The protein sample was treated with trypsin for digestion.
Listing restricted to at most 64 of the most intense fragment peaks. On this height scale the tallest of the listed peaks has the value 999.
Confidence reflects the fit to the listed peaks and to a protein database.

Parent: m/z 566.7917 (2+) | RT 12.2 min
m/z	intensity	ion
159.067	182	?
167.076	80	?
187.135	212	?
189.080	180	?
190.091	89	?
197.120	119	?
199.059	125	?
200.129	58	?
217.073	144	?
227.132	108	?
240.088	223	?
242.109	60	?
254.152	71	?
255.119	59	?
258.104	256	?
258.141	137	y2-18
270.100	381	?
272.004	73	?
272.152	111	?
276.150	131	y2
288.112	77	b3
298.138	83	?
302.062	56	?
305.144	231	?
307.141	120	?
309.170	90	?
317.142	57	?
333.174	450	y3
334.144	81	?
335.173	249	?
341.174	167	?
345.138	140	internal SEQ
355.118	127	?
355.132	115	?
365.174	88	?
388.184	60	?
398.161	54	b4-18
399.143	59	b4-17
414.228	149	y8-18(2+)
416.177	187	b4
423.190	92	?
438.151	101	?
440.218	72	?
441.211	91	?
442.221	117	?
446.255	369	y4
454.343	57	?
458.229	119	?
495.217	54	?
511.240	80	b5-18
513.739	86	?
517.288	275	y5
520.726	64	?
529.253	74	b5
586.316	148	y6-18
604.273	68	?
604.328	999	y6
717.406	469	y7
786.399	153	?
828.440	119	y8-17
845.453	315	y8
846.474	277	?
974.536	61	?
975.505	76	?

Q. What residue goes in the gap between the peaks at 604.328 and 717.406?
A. The gap is 113.078, which matches leucine or isoleucine (L/I), residue mass 113.084.

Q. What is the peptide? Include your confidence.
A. ASEQLSALGEK (high, 99%)

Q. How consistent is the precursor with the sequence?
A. Theoretical m/z = 566.7959, thus error = -7.3 ppm.

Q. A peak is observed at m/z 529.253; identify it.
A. Assignment for m/z 529.253: b5, i.e. the first 5 residues (ASEQL), charge 1+.

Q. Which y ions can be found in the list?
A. y2, y3, y4, y5, y6, y7 and y8.

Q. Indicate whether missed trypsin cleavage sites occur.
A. It has none.